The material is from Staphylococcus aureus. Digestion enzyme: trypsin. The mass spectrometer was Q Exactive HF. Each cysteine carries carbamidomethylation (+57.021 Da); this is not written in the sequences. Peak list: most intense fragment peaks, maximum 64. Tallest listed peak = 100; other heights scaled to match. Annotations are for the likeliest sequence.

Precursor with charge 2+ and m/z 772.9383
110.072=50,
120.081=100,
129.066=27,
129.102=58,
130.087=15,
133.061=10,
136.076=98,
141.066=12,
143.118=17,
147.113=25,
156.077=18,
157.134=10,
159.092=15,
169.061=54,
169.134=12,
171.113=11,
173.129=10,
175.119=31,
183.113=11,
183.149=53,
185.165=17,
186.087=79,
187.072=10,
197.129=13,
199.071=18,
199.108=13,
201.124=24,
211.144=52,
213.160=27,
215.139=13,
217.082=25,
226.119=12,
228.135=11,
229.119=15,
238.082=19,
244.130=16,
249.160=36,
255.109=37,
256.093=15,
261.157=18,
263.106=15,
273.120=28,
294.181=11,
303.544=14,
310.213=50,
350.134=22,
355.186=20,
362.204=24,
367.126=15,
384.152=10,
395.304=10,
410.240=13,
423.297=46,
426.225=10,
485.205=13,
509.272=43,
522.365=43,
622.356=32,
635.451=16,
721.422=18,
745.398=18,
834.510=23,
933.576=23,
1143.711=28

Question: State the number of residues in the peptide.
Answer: It contains 14 residues.

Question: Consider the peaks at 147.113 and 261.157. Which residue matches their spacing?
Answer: For a gap of 114.044, the match is asparagine (N), with residue mass 114.043.

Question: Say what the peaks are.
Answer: 147.113 y1 +K, 261.157 y2 +N, 362.204 y3 +T, 509.272 y4 +F, 622.356 y5 +I, 721.422 y6 +V, 834.510 y7 +L, 933.576 y8 +V, 1143.711 y10 +PI, 186.087 b2 +GQ, 273.120 b3 +S, 129.102 y1-H2O, 130.087 y1-NH3, 244.130 y2-NH3, 169.061 b2-NH3, 255.109 b3-H2O, 256.093 b3-NH3, 384.152 b4-H2O, 310.213 int. PIV, 423.297 int. PIVL, 522.365 int. PIVLV, 635.451 int. PIVLVI, 120.081 imm. F

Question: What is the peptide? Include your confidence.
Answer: GQSEPIVLVIFTNK
Confidence: high, 99%